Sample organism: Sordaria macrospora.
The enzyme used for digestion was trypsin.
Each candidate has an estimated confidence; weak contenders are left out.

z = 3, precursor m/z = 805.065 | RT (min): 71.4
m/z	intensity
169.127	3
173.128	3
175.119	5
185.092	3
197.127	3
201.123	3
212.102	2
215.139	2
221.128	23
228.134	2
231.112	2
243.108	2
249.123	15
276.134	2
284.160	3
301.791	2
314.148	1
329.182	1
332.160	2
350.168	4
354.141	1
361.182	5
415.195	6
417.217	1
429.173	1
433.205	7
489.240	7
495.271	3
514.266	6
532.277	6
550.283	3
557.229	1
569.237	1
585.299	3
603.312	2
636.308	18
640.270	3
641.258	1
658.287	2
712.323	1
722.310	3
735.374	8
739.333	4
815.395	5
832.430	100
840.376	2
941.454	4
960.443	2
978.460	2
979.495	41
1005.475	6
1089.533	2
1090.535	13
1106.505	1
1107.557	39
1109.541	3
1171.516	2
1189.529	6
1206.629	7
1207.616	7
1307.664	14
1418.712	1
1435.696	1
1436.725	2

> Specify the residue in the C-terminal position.
It is arginine (R).

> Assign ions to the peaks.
{"175.12": "y1", "361.18": "y3", "489.24": "y4", "636.31": "y5", "735.37": "y6", "832.43": "y7", "979.50": "y8", "1107.56": "y9", "1206.63": "y10", "1307.66": "y11", "249.12": "b2", "350.17": "b3", "550.28": "b5", "978.46": "b9", "1106.51": "b10", "815.40": "y7-NH3", "1089.53": "y9-H2O", "1090.54": "y9-NH3", "1418.71": "y12-NH3", "231.11": "b2-H2O", "332.16": "b3-H2O", "433.21": "b4-H2O", "532.28": "b5-H2O", "603.31": "b6-H2O", "960.44": "b9-H2O", "1189.53": "b11-H2O", "221.13": "a2", "173.13": "int(TV-CO)", "197.13": "int(PV)", "201.12": "int(TV)", "228.13": "int(VQ)", "243.11": "int(NQ)", "276.13": "int(QF)", "329.18": "int(QTV)", "429.17": "int(ADNQ)"}

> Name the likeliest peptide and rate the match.
1) TFTTVADNQQTVQFPVFQGER - 0.99